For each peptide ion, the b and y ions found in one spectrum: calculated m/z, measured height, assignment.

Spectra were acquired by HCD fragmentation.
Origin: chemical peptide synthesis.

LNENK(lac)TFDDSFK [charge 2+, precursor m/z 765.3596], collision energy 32
pic 147.113 intensité 32 [y1]; pic 228.134 intensité 25 [b2]; pic 294.181 intensité 9 [y2]; pic 357.177 intensité 100 [b3]; pic 381.213 intensité 16 [y3]
pic 471.220 intensité 6 [b4]; pic 496.240 intensité 15 [y4]; pic 530.253 intensité 1 [y8++]; pic 587.275 intensité 2 [y9++]; pic 611.267 intensité 16 [y5]
pic 671.336 intensité 4 [b5]; pic 758.336 intensité 22 [y6]; pic 772.384 intensité 1 [b6]; pic 859.383 intensité 40 [y7]; pic 1059.499 intensité 11 [y8]
pic 1173.542 intensité 15 [y9]; pic 1302.585 intensité 14 [y10]; pic 1416.628 intensité 5 [y11]

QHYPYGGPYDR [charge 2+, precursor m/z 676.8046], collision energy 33
pic 175.119 intensité 19 [y1]; pic 266.125 intensité 18 [b2]; pic 429.188 intensité 18 [b3]; pic 462.714 intensité 4 [y8++]; pic 544.246 intensité 2 [y9++]
pic 550.262 intensité 3 [y4]; pic 607.283 intensité 5 [y5]; pic 664.305 intensité 10 [y6]; pic 827.368 intensité 7 [y7]; pic 924.421 intensité 100 [y8]
pic 1087.484 intensité 40 [y9]

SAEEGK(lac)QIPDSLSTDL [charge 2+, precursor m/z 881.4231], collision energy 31
pic 132.102 intensité 8 [y1]; pic 159.076 intensité 21 [b2]; pic 247.129 intensité 39 [y2]; pic 288.119 intensité 19 [b3]; pic 348.177 intensité 14 [y3]
pic 417.162 intensité 14 [b4]; pic 435.209 intensité 10 [y4]; pic 458.225 intensité 9 [b8++]; pic 548.293 intensité 2 [y5]; pic 635.325 intensité 1 [y6]
pic 664.322 intensité 1 [b12++]; pic 674.299 intensité 36 [b6]; pic 707.838 intensité 4 [b13++]; pic 802.358 intensité 44 [b7]; pic 847.404 intensité 100 [y8]
pic 915.442 intensité 41 [b8]; pic 960.488 intensité 5 [y9]; pic 1088.547 intensité 1 [y10]; pic 1127.521 intensité 1 [b10]; pic 1214.554 intensité 3 [b11]
pic 1327.638 intensité 3 [b12]

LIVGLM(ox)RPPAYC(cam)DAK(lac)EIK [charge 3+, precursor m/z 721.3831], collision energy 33
pic 147.113 intensité 58 [y1]; pic 227.175 intensité 100 [b2]; pic 260.197 intensité 41 [y2]; pic 389.239 intensité 6 [y3]; pic 589.356 intensité 9 [y4]
pic 660.393 intensité 19 [y5]; pic 751.878 intensité 18 [b13++]; pic 918.953 intensité 9 [y15++]

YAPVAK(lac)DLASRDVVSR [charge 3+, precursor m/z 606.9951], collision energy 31
pic 175.119 intensité 24 [y1]; pic 235.108 intensité 22 [b2]; pic 262.151 intensité 2 [y2]; pic 332.160 intensité 1 [b3]; pic 361.219 intensité 1 [y3]
pic 366.212 intensité 4 [y6++]; pic 409.728 intensité 3 [y7++]; pic 431.229 intensité 3 [b4]; pic 445.246 intensité 5 [y8++]; pic 460.288 intensité 7 [y4]
pic 501.269 intensité 1 [b9++]; pic 501.788 intensité 19 [y9++]; pic 559.302 intensité 11 [y10++]; pic 575.315 intensité 6 [y5]; pic 659.360 intensité 22 [y11++]
pic 694.878 intensité 100 [y12++]; pic 702.382 intensité 3 [b6]; pic 744.412 intensité 39 [y13++]; pic 792.939 intensité 91 [y14++]; pic 818.448 intensité 1 [y7]
pic 828.457 intensité 5 [y15++]; pic 889.485 intensité 1 [y8]; pic 1001.530 intensité 1 [b9]; pic 1117.596 intensité 1 [y10]; pic 1388.749 intensité 1 [y12]

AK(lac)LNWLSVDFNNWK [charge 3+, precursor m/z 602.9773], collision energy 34
pic 147.113 intensité 9 [y1]; pic 272.160 intensité 66 [b2]; pic 333.192 intensité 27 [y2]; pic 343.187 intensité 3 [b5++]; pic 385.245 intensité 31 [b3]
pic 447.235 intensité 20 [y3]; pic 499.287 intensité 26 [b4]; pic 561.278 intensité 28 [y4]; pic 685.367 intensité 96 [b5]; pic 708.346 intensité 45 [y5]
pic 798.451 intensité 5 [b6]; pic 823.373 intensité 82 [y6]; pic 922.442 intensité 26 [y7]; pic 1009.474 intensité 100 [y8]

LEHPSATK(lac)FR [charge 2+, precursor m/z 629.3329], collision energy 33
pic 175.119 intensité 13 [y1]; pic 380.193 intensité 26 [b3]; pic 439.740 intensité 7 [y7++]; pic 508.270 intensité 16 [y8++]; pic 623.351 intensité 2 [y4]
pic 635.315 intensité 2 [b6]; pic 694.388 intensité 4 [y5]; pic 781.420 intensité 13 [y6]; pic 878.473 intensité 100 [y7]; pic 1015.532 intensité 5 [y8]

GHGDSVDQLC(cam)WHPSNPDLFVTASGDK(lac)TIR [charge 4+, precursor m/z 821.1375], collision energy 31
pic 175.119 intensité 25 [y1]; pic 195.088 intensité 28 [b2]; pic 197.127 intensité 4 [y4+++]; pic 252.109 intensité 6 [b3]; pic 288.203 intensité 15 [y2]
pic 334.635 intensité 2 [b7++]; pic 367.136 intensité 4 [b4]; pic 381.211 intensité 1 [y6++]; pic 389.251 intensité 11 [y3]; pic 424.727 intensité 5 [y7++]
pic 454.168 intensité 4 [b5]; pic 455.207 intensité 4 [b9++]; pic 460.246 intensité 2 [y8++]; pic 526.225 intensité 2 [b14+++]; pic 553.237 intensité 11 [b6]
pic 560.304 intensité 1 [y10++]; pic 564.239 intensité 3 [b15+++]; pic 569.297 intensité 3 [y15+++]; pic 589.367 intensité 14 [y4]; pic 598.307 intensité 1 [y16+++]
pic 668.263 intensité 4 [b7]; pic 676.345 intensité 4 [y18+++]; pic 704.394 intensité 11 [y5]; pic 738.371 intensité 2 [y19+++]; pic 761.415 intensité 56 [y6]
pic 791.715 intensité 11 [y20+++]; pic 796.322 intensité 15 [b8]; pic 796.420 intensité 8 [y14++]; pic 845.855 intensité 5 [b15++]; pic 848.447 intensité 100 [y7]
pic 909.406 intensité 4 [b9]; pic 919.484 intensité 43 [y8]; pic 943.461 intensité 4 [y24+++]; pic 945.484 intensité 5 [y17++]; pic 972.471 intensité 1 [y25+++]
pic 1020.532 intensité 71 [y9]; pic 1119.600 intensité 24 [y10]; pic 1255.516 intensité 1 [b11]; pic 1266.669 intensité 4 [y11]

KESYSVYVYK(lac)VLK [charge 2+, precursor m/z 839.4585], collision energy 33
pic 147.113 intensité 54 [y1]; pic 258.145 intensité 49 [b2]; pic 260.197 intensité 70 [y2]; pic 345.177 intensité 30 [b3]; pic 359.265 intensité 36 [y3]
pic 508.240 intensité 26 [b4]; pic 559.381 intensité 51 [y4]; pic 595.272 intensité 11 [b5]; pic 694.341 intensité 26 [b6]; pic 722.445 intensité 71 [y5]
pic 775.411 intensité 8 [y12++]; pic 821.513 intensité 34 [y6]; pic 857.404 intensité 23 [b7]; pic 956.472 intensité 46 [b8]; pic 984.576 intensité 100 [y7]
pic 1083.645 intensité 43 [y8]; pic 1119.536 intensité 47 [b9]; pic 1170.677 intensité 87 [y9]; pic 1319.652 intensité 50 [b10]; pic 1333.740 intensité 26 [y10]
pic 1418.720 intensité 25 [b11]; pic 1420.772 intensité 83 [y11]; pic 1531.804 intensité 12 [b12]; pic 1549.815 intensité 53 [y12]

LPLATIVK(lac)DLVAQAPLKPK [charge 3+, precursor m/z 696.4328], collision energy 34
pic 147.113 intensité 6 [y1]; pic 211.144 intensité 45 [b2]; pic 244.166 intensité 46 [y2]; pic 291.702 intensité 7 [y5++]; pic 324.228 intensité 8 [b3]
pic 327.221 intensité 3 [y6++]; pic 372.261 intensité 16 [y3]; pic 395.265 intensité 9 [b4]; pic 426.769 intensité 8 [y8++]; pic 454.794 intensité 14 [b8++]
pic 476.303 intensité 6 [y9++]; pic 485.345 intensité 4 [y4]; pic 496.313 intensité 22 [b5]; pic 512.308 intensité 12 [b9++]; pic 532.845 intensité 2 [y10++]
pic 568.850 intensité 6 [b10++]; pic 582.397 intensité 80 [y5]; pic 609.397 intensité 17 [b6]; pic 618.384 intensité 3 [b11++]; pic 653.434 intensité 47 [y6]
pic 653.903 intensité 5 [b12++]; pic 708.465 intensité 29 [b7]; pic 739.951 intensité 6 [y13++]; pic 781.493 intensité 35 [y7]; pic 796.493 intensité 9 [y14++]
pic 847.017 intensité 7 [y15++]; pic 852.530 intensité 100 [y8]; pic 882.535 intensité 15 [y16++]; pic 908.582 intensité 8 [b8]; pic 939.077 intensité 9 [y17++]
pic 951.599 intensité 41 [y9]; pic 987.604 intensité 5 [y18++]; pic 1023.608 intensité 94 [b9]; pic 1064.683 intensité 11 [y10]; pic 1136.693 intensité 25 [b10]
pic 1179.710 intensité 22 [y11]; pic 1235.761 intensité 5 [b11]; pic 1379.826 intensité 16 [y12]; pic 1478.894 intensité 7 [y13]

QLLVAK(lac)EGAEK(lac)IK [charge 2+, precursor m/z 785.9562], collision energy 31
pic 147.113 intensité 40 [y1]; pic 242.150 intensité 86 [b2]; pic 260.197 intensité 15 [y2]; pic 355.234 intensité 65 [b3]; pic 363.231 intensité 2 [b6++]
pic 454.302 intensité 12 [b4]; pic 460.313 intensité 27 [y3]; pic 523.790 intensité 4 [y8++]; pic 525.340 intensité 7 [b5]; pic 559.309 intensité 11 [y9++]
pic 589.356 intensité 20 [y4]; pic 608.843 intensité 4 [y10++]; pic 660.393 intensité 11 [y5]; pic 665.385 intensité 3 [y11++]; pic 717.414 intensité 45 [y6]
pic 725.456 intensité 5 [b6]; pic 846.457 intensité 50 [y7]; pic 854.498 intensité 1 [b7]; pic 1046.573 intensité 49 [y8]; pic 1117.610 intensité 100 [y9]
pic 1216.678 intensité 32 [y10]; pic 1329.762 intensité 20 [y11]; pic 1442.846 intensité 1 [y12]